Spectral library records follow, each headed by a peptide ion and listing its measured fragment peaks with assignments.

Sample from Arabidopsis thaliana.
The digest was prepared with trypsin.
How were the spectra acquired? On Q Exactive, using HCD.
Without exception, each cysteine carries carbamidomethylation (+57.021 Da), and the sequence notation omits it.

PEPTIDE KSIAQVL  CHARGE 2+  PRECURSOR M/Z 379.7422
120.081: 6
129.065: 5
129.102: 16
132.102: 100 "y1"
136.075: 6
150.951: 8
173.128: 5 "SI-CO internal"
175.119: 9
195.114: 14
200.103: 21 "AQ internal"
201.123: 7 "SI internal"
212.139: 9
216.134: 5 "b2"
228.134: 6 "QV internal"
231.170: 20 "y2"
246.938: 5
254.149: 5
293.197: 10
304.924: 32
311.208: 19 "b3-H2O"
313.190: 12
319.950: 55
327.167: 8
329.220: 22 "b3"
382.246: 9 "b4-H2O"
394.243: 5
400.257: 47 "b4"
417.282: 45
422.240: 17
440.254: 16
475.267: 7
493.279: 20
510.305: 24 "b5-H2O"
511.287: 31 "b5-NH3"
528.315: 54 "b5"
582.366: 8
599.391: 10 "a6"
609.370: 5 "b6-H2O"
610.372: 5
627.384: 22 "b6"
Assignment confidence: very high, 98%

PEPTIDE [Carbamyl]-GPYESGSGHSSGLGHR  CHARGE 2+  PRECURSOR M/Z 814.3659
127.086: 20
136.075: 10 "Y immonium"
155.082: 32
175.119: 45 "y1"
198.087: 52 "b2"
233.128: 28 "PY-CO internal"
261.123: 9 "PY internal"
290.149: 21
312.180: 9 "y2"
318.145: 19
333.154: 31 "a3"
344.125: 16
361.151: 18 "b3"
369.201: 16 "y3"
390.166: 25 "PYE internal"
398.178: 7
447.188: 20
539.302: 16 "y5"
560.766: 6 "y12-H2O(2+)"
569.773: 21 "y12(2+)"
625.291: 10 "y13-H2O(2+)"
626.340: 28 "y6"
634.297: 17 "y13(2+)"
713.369: 58 "y7"
715.823: 6 "y14(2+)"
764.348: 38 "y15(2+)"
775.351: 7
783.854: 32
792.863: 56
796.852: 9
805.853: 24 "precursor-NH3(2+)"
806.356: 26 "precursor-NH3(2+) isotope"
850.427: 19 "y8"
907.452: 49 "y9"
994.485: 22 "y10"
1051.508: 59 "y11"
1120.507: 8 "y12-H2O"
1138.529: 100 "y12"
1267.574: 38 "y13"
1430.641: 15 "y14"
Assignment confidence: high, 85%